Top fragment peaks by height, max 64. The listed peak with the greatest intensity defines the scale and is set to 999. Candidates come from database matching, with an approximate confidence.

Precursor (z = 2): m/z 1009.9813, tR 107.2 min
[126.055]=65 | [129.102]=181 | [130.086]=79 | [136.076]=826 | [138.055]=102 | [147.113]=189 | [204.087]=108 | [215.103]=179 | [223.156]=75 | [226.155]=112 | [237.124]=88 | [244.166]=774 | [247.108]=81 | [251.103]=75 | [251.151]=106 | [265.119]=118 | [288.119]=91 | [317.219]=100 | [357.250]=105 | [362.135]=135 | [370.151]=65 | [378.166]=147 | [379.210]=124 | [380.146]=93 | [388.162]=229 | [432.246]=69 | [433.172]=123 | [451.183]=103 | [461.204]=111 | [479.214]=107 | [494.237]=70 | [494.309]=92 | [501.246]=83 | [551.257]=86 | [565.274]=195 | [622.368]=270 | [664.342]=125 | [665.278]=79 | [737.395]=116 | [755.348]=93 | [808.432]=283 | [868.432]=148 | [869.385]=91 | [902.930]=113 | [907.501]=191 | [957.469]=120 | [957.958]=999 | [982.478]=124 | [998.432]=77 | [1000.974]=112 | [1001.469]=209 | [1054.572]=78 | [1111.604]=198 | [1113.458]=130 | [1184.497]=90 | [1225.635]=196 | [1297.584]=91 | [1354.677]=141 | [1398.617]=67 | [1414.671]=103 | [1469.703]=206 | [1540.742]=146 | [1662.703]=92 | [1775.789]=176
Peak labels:
ion	m/z
y_1 +K	147.113
y_2 +P	244.166
y_3 +I	357.250
y_4 +H	494.309
y_6 +GA	622.368
y_7 +D	737.395
y_8 +A	808.432
y_9 +V	907.501
y_10 +F	1054.572
y_12 +NG	1225.635
y_13 +E	1354.677
y_14 +D	1469.703
y_15 +A	1540.742
y_17^2 +YT	902.930
b_2 +VD	215.103
b_3 +Y	378.166
b_4 +T	479.214
b_6 +AD	665.278
b_16	1662.703
b_17 +I	1775.789
y_1-H2O	129.102
y_1-NH3	130.086
y_2-H2O	226.155
b_4-H2O	461.204
precursor-H2O^2	1000.974
precursor-NH3^2	1001.469
int(HI-CO)	223.156
int(YT-CO)	237.124
int(YT-H2O)	247.108
int(HI)	251.151
int(YT)	265.119
int(TAD)	288.119
int(DYT-H2O)	362.135
int(GAHI)	379.210
int(DYT)	380.146
int(DYTA)	451.183
imm. Y	136.076
Rank 1: VDYTADENGFVADGAHIPK
Probability correct: 0.99
PTMs: none; Theoretical neutral mass: 2017.9381 Da; Error: +4.9 ppm; Explained intensity: 62%; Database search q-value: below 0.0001; Order not shown by the fragments: V1-D2, N8-G9, G14-A15

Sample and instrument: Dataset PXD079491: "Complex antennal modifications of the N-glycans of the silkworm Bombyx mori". Sample origin: Bombyx mori. Silkworm proteins, HILIC-enriched and trypsin-digested in solution (or gel bands in-gel digested), run on an Ultimate 3000 nano-HPLC with PepMap precolumn and a Q Exactive HF by LC-MS/MS. Recorded for this sample: extract: HILIC glycopeptide enrichment, trypsin in-solution digest. The sample was digested using trypsin. Spectra from Q Exactive HF, fragmentation method HCD.